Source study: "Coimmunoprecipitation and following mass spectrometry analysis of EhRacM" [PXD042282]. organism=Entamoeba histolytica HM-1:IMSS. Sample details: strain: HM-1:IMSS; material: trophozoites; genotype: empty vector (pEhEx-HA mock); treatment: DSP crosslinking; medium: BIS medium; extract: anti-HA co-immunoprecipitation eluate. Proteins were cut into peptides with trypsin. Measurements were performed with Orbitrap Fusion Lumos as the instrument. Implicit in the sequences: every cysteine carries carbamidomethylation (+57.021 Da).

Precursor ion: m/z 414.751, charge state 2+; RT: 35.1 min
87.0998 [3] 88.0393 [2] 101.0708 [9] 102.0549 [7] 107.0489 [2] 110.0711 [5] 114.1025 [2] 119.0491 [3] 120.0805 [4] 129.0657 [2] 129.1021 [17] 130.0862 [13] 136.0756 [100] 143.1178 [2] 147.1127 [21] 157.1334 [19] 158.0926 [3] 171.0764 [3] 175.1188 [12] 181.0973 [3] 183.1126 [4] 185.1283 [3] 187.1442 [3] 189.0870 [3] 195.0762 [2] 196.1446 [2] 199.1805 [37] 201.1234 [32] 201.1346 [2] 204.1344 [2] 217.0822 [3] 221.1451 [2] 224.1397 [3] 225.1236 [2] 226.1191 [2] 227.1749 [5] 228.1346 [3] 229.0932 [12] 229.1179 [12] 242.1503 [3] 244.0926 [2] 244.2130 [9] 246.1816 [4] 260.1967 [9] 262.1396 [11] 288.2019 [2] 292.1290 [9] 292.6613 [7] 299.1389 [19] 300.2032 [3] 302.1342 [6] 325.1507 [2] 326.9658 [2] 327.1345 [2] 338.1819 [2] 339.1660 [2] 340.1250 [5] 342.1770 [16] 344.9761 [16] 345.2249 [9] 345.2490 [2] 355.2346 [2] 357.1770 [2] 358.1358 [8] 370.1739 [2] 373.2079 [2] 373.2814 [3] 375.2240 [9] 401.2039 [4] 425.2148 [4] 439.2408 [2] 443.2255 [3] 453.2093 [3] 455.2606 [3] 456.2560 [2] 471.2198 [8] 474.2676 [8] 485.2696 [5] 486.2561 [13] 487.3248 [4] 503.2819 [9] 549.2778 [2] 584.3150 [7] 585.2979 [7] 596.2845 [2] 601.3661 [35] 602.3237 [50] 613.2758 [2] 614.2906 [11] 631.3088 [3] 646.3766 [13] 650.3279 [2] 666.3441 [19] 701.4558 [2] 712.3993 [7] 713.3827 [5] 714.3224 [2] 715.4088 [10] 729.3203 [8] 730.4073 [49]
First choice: LIQEGIR
Confidence: 99%
Matched intensity: 21%
Cleavages seen: 6 of 6
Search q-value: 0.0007
Protein: Vacuolar ATP synthase subunit E, putative (EHI_182550, C4LV36)
Location: 116-122
Organism: Entamoeba histolytica
Order not shown by the fragments: none
Assigned peaks: 175.1188 is y_1 +R | 288.2019 is y_2 +I | 345.2249 is y_3 +G | 474.2676 is y_4 +E | 602.3237 is y_5 +Q | 715.4088 is y_6 +I | 227.1749 is b_2 +LI | 355.2346 is b_3 +Q | 158.0926 is y_1-NH3 | 456.2560 is y_4-H2O | 584.3150 is y_5-H2O | 585.2979 is y_5-NH3 | 292.6613 is y_5-H2O++ | 199.1805 is a_2 | 101.0708 is immonium Q | 102.0549 is immonium E
Probably co-isolated: VENNLLK, 2+, precursor 415.24. Ions: 147.1127 is y_1 | 229.1179 is b_2 | 260.1967 is y_2 | 373.2814 is y_3 | 487.3248 is y_4 | 601.3661 is y_5 | 730.4073 is y_6